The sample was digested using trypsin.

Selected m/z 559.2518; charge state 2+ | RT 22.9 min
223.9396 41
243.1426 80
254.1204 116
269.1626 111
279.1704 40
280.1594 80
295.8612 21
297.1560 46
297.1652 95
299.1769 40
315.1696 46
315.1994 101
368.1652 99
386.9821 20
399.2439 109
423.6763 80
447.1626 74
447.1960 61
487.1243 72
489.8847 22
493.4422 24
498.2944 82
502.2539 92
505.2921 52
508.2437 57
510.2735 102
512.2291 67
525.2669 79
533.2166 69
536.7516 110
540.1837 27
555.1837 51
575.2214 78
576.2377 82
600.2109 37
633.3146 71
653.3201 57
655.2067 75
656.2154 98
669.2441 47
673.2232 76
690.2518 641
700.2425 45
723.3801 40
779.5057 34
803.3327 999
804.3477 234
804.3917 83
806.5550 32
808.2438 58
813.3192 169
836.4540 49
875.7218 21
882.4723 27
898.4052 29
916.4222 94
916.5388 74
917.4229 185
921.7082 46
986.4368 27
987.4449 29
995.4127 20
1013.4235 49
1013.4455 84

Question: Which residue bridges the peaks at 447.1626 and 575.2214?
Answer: A difference of 128.0588 is observed; it matches glutamine (Q), residue mass 128.0586.

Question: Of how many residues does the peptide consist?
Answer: The peptide is 9 residues long.

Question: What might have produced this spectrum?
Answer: NSILDQY(ph)GK (prob. 0.99)

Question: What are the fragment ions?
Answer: {"447.1626": "y(3)+", "575.2214": "y(4)+", "690.2518": "y(5)+", "803.3327": "y(6)+", "916.4222": "y(7)+", "315.1696": "b(3)+", "673.2232": "y(5)-NH3+", "898.4052": "y(7)-H2O+", "986.4368": "y(8)-NH3+", "297.1560": "b(3)-H2O+", "525.2669": "b(5)-H2O+", "653.3201": "b(6)-H2O+", "487.1243": "internal DQY(ph)", "600.2109": "internal LDQY(ph)", "987.4449": "y(8)-NH3+ isotope"}

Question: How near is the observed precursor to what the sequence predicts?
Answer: The deviation from the calculated m/z of 559.2499 is +3.4 ppm.

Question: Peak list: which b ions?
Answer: b3.